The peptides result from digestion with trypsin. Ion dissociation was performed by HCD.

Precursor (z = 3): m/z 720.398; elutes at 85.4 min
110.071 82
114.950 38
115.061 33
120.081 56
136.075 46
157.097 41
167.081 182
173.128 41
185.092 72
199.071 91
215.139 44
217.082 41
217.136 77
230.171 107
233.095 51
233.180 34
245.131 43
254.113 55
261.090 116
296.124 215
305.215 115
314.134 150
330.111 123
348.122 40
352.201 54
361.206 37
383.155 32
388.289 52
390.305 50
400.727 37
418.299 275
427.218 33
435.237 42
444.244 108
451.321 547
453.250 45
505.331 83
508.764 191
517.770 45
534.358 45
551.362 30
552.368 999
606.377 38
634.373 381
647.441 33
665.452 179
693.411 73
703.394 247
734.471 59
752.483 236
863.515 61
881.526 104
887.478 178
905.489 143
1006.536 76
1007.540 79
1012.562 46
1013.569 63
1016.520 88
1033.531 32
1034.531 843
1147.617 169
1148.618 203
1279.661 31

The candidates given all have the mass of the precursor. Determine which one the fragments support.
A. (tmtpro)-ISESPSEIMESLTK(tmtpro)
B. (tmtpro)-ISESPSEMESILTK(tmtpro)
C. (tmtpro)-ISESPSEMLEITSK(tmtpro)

Option A: (tmtpro)-ISESPSEIMESLTK(tmtpro). The counts of b and y ions that match are 12 for A, 8 for B and 8 for C.

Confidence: firm, 99%
Identified fragments: internal SP-CO 157.10, internal SP-H2O 167.08, internal SP 185.09, internal SE-H2O 199.07, internal LT 215.14, internal SE 217.08, internal IM-CO 217.14, internal ME-CO 233.10, internal IM 245.13, internal ME 261.09, internal ESP-H2O 296.12, cleaved tag 305.22, internal ESP 314.13, internal MES-H2O 330.11, internal MES 348.12, a1 390.31, b1 418.30, internal PSEI 427.22, y1 451.32, b2 505.33, y2-H2O 534.36, y2 552.37, a3 606.38, b3 634.37, y3-H2O 647.44, y3 665.45, b4-H2O 703.39, y4-H2O 734.47, y4 752.48, y5-H2O 863.52, y5 881.53, b6-H2O 887.48, b6 905.49, a7 1006.54, a7 isotope 1007.54, y6 1012.56, b7-H2O 1016.52, b7 1034.53, b8 1147.62, b8 isotope 1148.62